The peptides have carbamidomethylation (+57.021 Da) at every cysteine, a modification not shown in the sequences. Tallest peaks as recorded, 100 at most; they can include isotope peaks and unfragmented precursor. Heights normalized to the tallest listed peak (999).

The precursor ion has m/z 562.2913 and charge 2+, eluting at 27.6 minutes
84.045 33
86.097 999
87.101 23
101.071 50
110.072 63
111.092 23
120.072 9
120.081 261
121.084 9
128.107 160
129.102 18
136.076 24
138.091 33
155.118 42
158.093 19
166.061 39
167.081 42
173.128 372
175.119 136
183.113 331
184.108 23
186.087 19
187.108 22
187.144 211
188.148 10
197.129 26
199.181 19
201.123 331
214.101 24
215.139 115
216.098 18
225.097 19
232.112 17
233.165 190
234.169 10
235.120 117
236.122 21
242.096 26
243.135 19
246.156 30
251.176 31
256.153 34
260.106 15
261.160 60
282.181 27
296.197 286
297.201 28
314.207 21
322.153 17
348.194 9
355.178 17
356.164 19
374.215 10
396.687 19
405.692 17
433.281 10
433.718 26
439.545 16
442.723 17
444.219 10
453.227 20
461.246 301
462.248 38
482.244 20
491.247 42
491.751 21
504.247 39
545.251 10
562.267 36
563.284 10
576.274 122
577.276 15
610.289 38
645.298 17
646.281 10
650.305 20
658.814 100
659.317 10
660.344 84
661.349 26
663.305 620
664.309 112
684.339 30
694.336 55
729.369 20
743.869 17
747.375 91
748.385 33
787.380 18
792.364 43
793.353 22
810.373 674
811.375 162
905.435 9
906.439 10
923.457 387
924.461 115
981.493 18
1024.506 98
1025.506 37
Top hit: VTLFSDSQAR (confident)
PTMs: none
Error: +1.0 ppm
Explained intensity: 79%
Species: Myxococcus xanthus
Neutral mass: 1122.568 Da
Annotated peaks: 84.05 Q-NH3 immonium; 86.10 L/I immonium; 87.10 L/I immonium isotope; 101.07 Q immonium; 120.08 F immonium; 121.08 F immonium isotope; 158.09 y1-NH3; 173.13 a2; 175.12 y1; 183.11 b2-H2O; 187.14 int(TL-CO); 188.15 int(TL-CO) isotope; 197.13 int(TL-H2O); 201.12 b2; 215.14 int(TL); 216.10 int(SQ); 233.17 int(LF-CO); 234.17 int(LF-CO) isotope; 246.16 y2; 261.16 int(LF); 296.20 b3-H2O; 297.20 b3-H2O isotope; 314.21 b3; 348.19 int(LFS); 374.22 y3; 396.69 y7-H2O++; 405.69 y7++; 444.22 y4-NH3; 453.23 y8-H2O++; 461.25 y4; 462.25 y4 isotope; 504.25 y9-NH3++; 576.27 y5; 577.28 y5 isotope; 645.30 y6-H2O; 646.28 y6-NH3; 663.31 y6; 664.31 y6 isotope; 792.36 y7-H2O; 793.35 y7-NH3; 810.37 y7; 811.38 y7 isotope; 906.44 y8-NH3; 923.46 y8; 924.46 y8 isotope; 1024.51 y9; 1025.51 y9 isotope

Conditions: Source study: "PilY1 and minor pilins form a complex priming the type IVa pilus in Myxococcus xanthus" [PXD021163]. The sample was obtained from Myxococcus xanthus DK 1622. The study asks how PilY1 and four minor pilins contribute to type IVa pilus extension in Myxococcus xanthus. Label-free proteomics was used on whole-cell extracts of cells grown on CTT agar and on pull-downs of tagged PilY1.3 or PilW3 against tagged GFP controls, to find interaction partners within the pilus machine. Experimental condition: strain: DK1622 derivative. The digesting enzyme was trypsin. The instrument in this experiment was Q Exactive.